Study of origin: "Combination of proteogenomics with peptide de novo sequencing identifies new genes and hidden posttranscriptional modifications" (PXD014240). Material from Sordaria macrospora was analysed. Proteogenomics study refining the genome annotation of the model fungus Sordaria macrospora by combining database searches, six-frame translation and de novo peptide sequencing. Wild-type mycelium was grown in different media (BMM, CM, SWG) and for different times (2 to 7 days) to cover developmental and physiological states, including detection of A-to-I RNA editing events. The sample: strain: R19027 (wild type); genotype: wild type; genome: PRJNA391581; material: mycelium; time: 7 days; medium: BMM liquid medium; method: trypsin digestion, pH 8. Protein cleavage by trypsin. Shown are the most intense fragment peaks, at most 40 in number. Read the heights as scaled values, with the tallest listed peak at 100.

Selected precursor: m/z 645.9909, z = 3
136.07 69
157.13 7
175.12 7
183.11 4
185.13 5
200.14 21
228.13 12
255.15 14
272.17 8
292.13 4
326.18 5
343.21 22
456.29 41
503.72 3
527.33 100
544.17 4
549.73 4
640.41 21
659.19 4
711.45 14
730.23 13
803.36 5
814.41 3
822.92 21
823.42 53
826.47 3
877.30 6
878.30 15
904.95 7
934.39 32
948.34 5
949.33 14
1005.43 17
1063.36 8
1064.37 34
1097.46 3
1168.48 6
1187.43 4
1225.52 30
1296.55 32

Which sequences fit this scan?
GAYPEREYGSDAIAIAPR - confident

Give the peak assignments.
157.13 [internal AI-CO]; 175.12 [y1]; 185.13 [internal AI]; 255.15 [y2-NH3]; 272.17 [y2]; 292.13 [b3]; 326.18 [y3-NH3]; 343.21 [y3]; 456.29 [y4]; 503.72 [b9-NH3++]; 527.33 [y5]; 640.41 [y6]; 711.45 [y7]; 803.36 [b7]; 814.41 [y15-NH3++]; 822.92 [y15++]; 826.47 [y8]; 1225.52 [b11]; 1296.55 [b12]

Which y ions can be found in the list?
y1, y2, y3, y4, y5, y6, y7, y8 and y15.

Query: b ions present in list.
b3, b7, b11 and b12.

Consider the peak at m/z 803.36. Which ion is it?
The peak at m/z 803.36 is assigned to b7, which represents the first 7 residues (GAYPERE), charge 1+.

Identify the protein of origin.
Uncharacterized protein (SMACR_08187, A0A8S8ZLK3), residues 79 to 96.